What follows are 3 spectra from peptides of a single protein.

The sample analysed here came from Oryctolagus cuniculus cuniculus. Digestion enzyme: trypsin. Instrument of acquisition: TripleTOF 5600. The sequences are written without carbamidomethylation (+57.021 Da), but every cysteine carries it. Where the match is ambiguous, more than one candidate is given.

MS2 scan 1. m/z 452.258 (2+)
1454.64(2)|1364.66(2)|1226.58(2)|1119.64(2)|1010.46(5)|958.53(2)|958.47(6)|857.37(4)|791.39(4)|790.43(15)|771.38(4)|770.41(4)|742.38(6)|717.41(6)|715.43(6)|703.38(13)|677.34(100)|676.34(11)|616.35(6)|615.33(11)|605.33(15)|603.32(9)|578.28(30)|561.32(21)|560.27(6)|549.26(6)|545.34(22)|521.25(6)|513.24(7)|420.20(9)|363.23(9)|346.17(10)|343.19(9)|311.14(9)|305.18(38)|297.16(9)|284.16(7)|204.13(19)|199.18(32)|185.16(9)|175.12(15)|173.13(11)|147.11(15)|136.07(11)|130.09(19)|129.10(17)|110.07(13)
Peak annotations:
147.11  y1
204.13  y2
305.18  y3
420.20  y4
578.28  y6
677.34  y7
790.43  y8
129.10  y1-H2O
130.09  y1-NH3
560.27  y6-H2O
199.18  a2
Candidate sequences:
* IIVGTDTGK (99%)

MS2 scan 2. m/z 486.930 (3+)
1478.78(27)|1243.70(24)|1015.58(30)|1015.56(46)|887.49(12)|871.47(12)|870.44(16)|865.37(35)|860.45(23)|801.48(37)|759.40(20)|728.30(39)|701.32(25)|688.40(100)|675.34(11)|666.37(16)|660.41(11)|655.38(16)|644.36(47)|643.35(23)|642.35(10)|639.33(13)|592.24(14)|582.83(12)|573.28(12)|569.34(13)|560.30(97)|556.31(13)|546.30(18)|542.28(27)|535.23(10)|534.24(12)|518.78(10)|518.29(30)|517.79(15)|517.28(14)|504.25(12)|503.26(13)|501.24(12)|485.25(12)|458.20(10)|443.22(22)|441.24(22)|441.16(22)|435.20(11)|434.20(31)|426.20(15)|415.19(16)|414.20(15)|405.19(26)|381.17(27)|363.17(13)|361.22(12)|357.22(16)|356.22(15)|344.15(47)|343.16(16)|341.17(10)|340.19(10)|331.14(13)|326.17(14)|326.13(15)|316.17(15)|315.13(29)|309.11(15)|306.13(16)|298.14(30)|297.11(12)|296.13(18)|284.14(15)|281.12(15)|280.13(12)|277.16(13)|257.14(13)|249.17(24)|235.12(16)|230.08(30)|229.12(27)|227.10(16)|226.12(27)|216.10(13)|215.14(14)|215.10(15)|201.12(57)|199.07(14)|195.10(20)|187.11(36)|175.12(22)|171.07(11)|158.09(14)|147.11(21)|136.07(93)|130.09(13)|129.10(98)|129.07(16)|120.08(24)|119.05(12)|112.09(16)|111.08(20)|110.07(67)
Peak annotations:
147.11  y1
560.30  y5
688.40  y6
801.48  y7
1015.58  y9
1243.70  y11
216.10  b2
129.10  y1-H2O
130.09  y1-NH3
357.22  y3-NH3
199.07  b2-NH3
426.20  b4-H2O
441.24  b8-H2O++
Candidate sequences:
* TNDIDVLKGEQVK (99%)

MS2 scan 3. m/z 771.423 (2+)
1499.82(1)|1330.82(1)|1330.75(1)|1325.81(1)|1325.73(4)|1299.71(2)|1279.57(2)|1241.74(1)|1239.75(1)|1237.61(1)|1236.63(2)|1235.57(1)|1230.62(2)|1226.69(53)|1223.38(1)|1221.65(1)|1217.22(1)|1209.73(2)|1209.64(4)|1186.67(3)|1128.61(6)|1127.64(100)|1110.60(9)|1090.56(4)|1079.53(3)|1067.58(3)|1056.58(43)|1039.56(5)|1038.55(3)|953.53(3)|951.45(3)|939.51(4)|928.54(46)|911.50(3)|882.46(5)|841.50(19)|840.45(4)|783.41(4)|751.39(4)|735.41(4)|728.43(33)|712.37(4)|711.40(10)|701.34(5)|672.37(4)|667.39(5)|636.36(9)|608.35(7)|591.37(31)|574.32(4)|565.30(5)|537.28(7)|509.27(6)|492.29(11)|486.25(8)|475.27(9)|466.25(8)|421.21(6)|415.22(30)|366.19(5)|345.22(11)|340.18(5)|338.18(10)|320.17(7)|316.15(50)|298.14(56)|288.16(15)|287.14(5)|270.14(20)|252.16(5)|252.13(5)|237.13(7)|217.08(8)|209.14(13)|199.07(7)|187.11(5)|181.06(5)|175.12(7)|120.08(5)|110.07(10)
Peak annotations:
175.12  y1
345.22  y3
492.29  y4
591.37  y5
728.43  y6
841.50  y7
928.54  y8
1056.58  y9
1127.64  y10
1226.69  y11
217.08  b2
316.15  b3
415.22  b4
486.25  b5
701.34  b7
475.27  y4-NH3
711.40  y6-NH3
911.50  y8-NH3
1039.56  y9-NH3
1110.60  y10-NH3
199.07  b2-H2O
298.14  b3-H2O
1236.63  b12-H2O
1237.61  b12-NH3
288.16  a3
187.11  internal SV
237.13  internal HV
287.14  internal AQS
320.17  internal SLH-H2O
338.18  internal SLH
110.07  immonium H
120.08  immonium F
Candidate sequences:
* [+42.0106]-SSVVAQSLHVFGLR (99%)

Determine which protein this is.
Cilia- and flagella-associated protein 57 (CFAP57, G1SN80).

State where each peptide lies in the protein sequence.
SSVVAQSLHVFGLR (2-15), IIVGTDTGK (211-219), TNDIDVLKGEQVK (914-926).

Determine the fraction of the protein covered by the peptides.
The covered part amounts to 36 of 1249 residues (3%).